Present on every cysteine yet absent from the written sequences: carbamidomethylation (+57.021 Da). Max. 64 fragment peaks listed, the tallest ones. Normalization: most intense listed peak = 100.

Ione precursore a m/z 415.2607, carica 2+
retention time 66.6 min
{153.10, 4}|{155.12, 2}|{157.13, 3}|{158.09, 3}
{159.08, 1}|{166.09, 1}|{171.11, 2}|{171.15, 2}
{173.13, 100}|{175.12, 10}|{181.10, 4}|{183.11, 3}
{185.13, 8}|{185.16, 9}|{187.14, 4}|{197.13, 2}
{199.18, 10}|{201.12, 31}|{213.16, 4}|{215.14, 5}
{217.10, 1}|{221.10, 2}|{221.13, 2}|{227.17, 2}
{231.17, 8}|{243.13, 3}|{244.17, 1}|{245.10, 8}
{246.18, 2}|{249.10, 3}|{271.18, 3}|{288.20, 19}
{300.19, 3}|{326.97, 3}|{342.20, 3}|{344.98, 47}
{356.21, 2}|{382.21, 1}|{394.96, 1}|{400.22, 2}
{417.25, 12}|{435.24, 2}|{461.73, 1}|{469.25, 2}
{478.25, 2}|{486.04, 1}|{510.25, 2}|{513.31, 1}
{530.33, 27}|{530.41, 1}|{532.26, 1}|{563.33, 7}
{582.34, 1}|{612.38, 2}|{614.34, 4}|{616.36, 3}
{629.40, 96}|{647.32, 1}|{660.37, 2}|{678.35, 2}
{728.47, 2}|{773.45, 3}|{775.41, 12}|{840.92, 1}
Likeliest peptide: TVVIELR
Conf.: confident
Theoretical neutral mass: 828.5069 Da; Precursor error: -0.1 ppm; Explained intensity: 65%; Bond coverage: 6 of 6; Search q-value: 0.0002; Organism: Aquifex aeolicus; Order taken from the database: none
Assignments: y1 175.12 | y2 288.20 | y3 417.25 | y4 530.33 | y5 629.40 | y6 728.47 | b2 201.12 | b3 300.19 | y1-NH3 158.09 | y2-NH3 271.18 | y3-NH3 400.22 | y4-NH3 513.31 | b2-H2O 183.11 | a2 173.13 | int VI-CO 185.16 | int VI 213.16 | int IE-CO 215.14 | int IE 243.13 | int VIE 342.20

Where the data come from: Source species: Aquifex aeolicus. Sample conditions: strain: VF5; material: cells; medium: SME mineral medium with H2/CO2 and thiosulfate; time: late exponential phase; extract: soluble fraction. The protease here was trypsin. Spectra were recorded on Q Exactive using HCD fragmentation.